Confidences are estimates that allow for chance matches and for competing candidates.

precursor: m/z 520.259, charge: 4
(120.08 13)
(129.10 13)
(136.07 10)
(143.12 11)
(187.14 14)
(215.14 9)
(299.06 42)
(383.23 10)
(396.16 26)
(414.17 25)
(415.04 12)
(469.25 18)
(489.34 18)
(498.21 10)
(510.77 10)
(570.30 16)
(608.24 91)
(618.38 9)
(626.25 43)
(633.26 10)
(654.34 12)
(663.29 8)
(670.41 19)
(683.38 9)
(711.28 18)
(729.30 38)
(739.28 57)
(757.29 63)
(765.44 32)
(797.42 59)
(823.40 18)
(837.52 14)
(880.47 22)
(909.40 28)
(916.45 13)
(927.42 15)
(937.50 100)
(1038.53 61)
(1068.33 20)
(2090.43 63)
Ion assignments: [(120.08, "immonium F"), (129.10, "y1-H2O"), (187.14, "internal LT-CO"), (215.14, "internal LT"), (383.23, "y6++"), (396.16, "b3-H2O"), (414.17, "b3"), (469.25, "y8++"), (489.34, "y4"), (510.77, "y9-H2O++"), (608.24, "b5-H2O"), (618.38, "y5"), (626.25, "b5"), (729.30, "a6"), (739.28, "b6-H2O"), (757.29, "b6"), (765.44, "y6"), (880.47, "y7"), (909.40, "b8-H2O"), (927.42, "b8"), (937.50, "y8"), (1038.53, "y9")]
Candidate sequences:
- EFHPDMIGLTGDFETIKK | 0.99
Molecular formula: C94H144N22O29S; Calculated monoisotopic mass: 2077.0190 Da; Share of listed intensity explained: 66%; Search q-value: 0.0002; Source protein: Thioredoxin domain-containing protein (PPAR00522_LOCUS1046, A0A7S0UJQ5); Location: 183-200; Observed mass: 2077.007 Da

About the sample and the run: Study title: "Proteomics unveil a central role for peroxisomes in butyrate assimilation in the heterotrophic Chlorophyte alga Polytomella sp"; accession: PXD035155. Taxon: Polytomella sp. SAG 198.80. Enzyme: trypsin. Instrument for these spectra: Q Exactive HF.